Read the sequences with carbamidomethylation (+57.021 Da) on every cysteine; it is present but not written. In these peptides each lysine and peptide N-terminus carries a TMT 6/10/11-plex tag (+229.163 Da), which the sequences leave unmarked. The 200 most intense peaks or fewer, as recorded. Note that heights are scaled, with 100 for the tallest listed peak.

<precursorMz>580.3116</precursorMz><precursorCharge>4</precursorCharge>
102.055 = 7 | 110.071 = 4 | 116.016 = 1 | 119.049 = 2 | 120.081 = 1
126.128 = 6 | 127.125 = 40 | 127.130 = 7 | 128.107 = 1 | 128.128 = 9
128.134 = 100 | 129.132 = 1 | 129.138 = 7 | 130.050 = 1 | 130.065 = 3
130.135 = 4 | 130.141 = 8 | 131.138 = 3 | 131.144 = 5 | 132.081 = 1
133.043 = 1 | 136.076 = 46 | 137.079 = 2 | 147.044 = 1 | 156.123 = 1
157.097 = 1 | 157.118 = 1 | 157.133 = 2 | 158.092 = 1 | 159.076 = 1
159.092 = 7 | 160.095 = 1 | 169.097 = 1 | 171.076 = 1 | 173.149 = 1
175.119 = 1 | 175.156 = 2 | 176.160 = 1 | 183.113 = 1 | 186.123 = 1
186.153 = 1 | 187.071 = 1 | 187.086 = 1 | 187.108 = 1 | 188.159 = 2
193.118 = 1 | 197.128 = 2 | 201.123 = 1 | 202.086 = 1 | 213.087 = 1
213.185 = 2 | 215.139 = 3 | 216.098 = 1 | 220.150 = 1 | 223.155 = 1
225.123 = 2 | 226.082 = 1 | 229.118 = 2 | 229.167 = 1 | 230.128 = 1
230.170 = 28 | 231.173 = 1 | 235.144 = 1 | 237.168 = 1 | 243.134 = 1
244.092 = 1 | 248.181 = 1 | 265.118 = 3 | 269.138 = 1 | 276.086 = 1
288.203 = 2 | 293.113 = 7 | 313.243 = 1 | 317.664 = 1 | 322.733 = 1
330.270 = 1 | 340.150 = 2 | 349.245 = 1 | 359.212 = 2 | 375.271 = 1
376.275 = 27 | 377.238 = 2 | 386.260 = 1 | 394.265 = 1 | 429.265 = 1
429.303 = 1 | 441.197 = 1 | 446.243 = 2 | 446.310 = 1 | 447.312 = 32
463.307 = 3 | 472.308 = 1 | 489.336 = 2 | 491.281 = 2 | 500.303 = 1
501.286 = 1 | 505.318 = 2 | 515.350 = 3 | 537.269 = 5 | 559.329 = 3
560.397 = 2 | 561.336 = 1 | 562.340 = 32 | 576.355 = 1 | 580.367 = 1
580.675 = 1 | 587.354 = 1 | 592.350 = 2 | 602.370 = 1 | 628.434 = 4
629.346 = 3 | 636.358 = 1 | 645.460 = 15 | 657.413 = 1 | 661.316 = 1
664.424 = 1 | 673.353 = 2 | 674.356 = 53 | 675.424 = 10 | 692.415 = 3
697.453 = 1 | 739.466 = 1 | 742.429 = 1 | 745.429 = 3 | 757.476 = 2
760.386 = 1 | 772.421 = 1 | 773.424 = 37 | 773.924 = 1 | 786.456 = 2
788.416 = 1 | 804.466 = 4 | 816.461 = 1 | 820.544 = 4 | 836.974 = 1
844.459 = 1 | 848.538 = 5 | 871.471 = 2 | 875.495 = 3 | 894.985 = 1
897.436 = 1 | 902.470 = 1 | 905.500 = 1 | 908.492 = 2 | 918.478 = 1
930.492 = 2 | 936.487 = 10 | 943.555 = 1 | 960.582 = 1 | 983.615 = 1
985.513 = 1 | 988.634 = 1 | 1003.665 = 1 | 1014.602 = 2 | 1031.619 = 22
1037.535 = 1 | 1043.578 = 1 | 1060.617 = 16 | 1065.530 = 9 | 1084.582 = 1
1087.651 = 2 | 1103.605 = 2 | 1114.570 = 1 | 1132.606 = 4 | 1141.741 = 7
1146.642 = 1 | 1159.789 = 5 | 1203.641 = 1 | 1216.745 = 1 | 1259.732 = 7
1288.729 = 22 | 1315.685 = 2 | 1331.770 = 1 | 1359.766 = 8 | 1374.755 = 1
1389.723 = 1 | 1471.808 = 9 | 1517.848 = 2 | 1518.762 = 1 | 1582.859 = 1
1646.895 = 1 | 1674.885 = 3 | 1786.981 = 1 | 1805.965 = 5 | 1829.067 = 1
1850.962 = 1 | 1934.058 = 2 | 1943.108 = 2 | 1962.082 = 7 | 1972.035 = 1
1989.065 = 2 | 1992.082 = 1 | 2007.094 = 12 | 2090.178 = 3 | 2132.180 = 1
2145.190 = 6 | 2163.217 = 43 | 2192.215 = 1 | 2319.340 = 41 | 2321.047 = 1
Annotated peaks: 376.275: y1, 463.307: y2, 592.350: y3, 429.265: b2, 500.303: b3, 629.346: b4, 742.429: b5, 871.471: b6, 985.513: b7, 1084.582: b8, 223.155: y2-H2O++, 936.487: y16-H2O++, 472.308: a3, 102.055: imm. E, 230.170: whole tag, 126.128: reporter ion, 127.125: reporter ion, 127.130: reporter ion, 128.128: reporter ion, 128.134: reporter ion, 129.132: reporter ion, 129.138: reporter ion, 130.135: reporter ion, 130.141: reporter ion, 131.138: reporter ion, 131.144: reporter ion, 231.173: whole tag 13C
Leading candidate: AQAELENVSGALNEAESK 0.90
Modified residues: only the fixed ones | Monoisotopic mass: 2317.2167 Da | Matched intensity: 30% | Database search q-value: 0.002 | From protein: Myosin-14 (MYH14, Q7Z406) | Taxon: Homo sapiens | Precursor neutral mass: 2317.217 Da | Residues whose order the peaks leave open: A1-Q2, S9-A15

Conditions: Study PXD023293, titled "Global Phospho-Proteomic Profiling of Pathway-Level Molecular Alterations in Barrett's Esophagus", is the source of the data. The biological material was derived from Homo sapiens. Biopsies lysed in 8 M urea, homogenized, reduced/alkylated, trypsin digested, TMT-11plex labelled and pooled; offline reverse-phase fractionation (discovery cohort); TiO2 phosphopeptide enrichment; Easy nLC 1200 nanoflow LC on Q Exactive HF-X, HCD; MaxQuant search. Conditions of this sample: material: esophageal biopsy; multiplexed: Barrett's esophagus, paired adjacent normal and non-Barrett's control biopsies. Proteins were cut into peptides with trypsin. Recorded on Q Exactive HF-X. Fragment peaks have been charge-reduced to 1+ wherever their charge could be determined.